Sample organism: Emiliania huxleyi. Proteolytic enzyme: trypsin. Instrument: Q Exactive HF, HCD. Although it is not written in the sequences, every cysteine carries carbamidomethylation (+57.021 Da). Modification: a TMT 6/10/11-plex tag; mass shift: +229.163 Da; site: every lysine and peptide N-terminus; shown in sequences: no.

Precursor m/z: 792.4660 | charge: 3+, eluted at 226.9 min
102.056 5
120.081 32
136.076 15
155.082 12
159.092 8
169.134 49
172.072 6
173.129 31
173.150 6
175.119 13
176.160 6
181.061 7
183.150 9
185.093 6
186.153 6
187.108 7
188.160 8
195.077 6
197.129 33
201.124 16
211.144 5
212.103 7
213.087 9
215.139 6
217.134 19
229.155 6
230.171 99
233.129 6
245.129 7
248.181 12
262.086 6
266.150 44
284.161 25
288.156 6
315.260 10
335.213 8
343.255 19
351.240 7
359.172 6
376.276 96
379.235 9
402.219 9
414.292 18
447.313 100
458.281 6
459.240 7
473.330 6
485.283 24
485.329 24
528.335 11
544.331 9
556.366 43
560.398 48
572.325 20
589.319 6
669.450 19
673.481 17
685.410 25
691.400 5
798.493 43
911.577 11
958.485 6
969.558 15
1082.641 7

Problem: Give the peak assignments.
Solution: 376.276 y1 | 447.313 y2 | 560.398 y3 | 673.481 y4 | 343.255 b1 | 414.292 b2 | 485.329 b3 | 556.366 b4 | 669.450 b5 | 798.493 b6 | 911.577 b7 | 315.260 a1 | 155.082 internal GP | 197.129 internal IT-H2O | 215.139 internal IT | 217.134 internal PF-CO | 245.129 internal PF | 262.086 internal NM(ox) | 359.172 internal PFN | 102.056 Imm-E | 120.081 Imm-F | 230.171 whole tag

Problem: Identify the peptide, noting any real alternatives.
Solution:
1. LAAALEITGPFNM(ox)QLIAK [99%]

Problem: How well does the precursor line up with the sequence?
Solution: Compared with the calculated m/z (792.4639), the error amounts to +2.6 ppm.

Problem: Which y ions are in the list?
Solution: y1, y2, y3 and y4.

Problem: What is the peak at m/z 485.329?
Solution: m/z 485.329 = b3; the first 3 residues (LAA), charge 1+.

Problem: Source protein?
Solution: Carbamoyl phosphate synthase arginine-specific large chain (EHUX00137_LOCUS19680, A0A7S3WED0), residues 1264 to 1281 (shared; other genes: 1).